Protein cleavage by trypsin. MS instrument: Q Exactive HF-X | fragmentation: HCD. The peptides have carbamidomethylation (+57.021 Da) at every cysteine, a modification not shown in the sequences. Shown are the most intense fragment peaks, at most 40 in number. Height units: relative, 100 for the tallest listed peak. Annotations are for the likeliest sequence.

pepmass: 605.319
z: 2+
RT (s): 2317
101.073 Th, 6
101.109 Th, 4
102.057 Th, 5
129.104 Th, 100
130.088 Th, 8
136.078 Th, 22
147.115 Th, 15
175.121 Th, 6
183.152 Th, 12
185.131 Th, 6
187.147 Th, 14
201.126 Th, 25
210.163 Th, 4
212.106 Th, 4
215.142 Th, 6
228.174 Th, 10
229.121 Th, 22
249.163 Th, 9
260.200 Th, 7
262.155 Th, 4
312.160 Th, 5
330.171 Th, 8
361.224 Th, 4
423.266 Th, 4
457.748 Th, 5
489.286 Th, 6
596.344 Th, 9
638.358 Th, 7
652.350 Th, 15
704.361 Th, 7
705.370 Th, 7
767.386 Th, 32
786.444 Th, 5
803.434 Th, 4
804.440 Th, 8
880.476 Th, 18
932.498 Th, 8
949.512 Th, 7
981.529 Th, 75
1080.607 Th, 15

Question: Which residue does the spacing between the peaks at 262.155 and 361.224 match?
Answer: The gap is 99.069, which matches valine (V), residue mass 99.068.

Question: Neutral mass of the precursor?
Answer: Taking the proton mass 1.00728 off the m/z and then multiplying by 2 gives 1208.623 Da.

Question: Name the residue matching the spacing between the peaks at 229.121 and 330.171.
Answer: The difference is 101.050, which corresponds to threonine (T), residue mass 101.048.

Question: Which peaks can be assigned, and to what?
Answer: 767.386 = y6+; 201.126 = a2+; 229.121 = b2+; 136.078 = immonium Y; 652.350 = y5+; 330.171 = b3+; 175.121 = y1+; 101.073 = immonium Q; 489.286 = y4+; 312.160 = b3-H2O+; 102.057 = immonium E; 361.224 = y3+; 262.155 = y2+

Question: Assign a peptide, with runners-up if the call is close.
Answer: VETLDYQVSR (0.99)
Likely also present: KVTIETNYLK, 2+, precursor 604.86. Ions: 147.115 = y1+; 228.174 = b2+; 260.200 = y2+; 423.266 = y3+; 638.358 = y5+; 786.444 = b7+; 949.512 = b8+; 1080.607 = y9+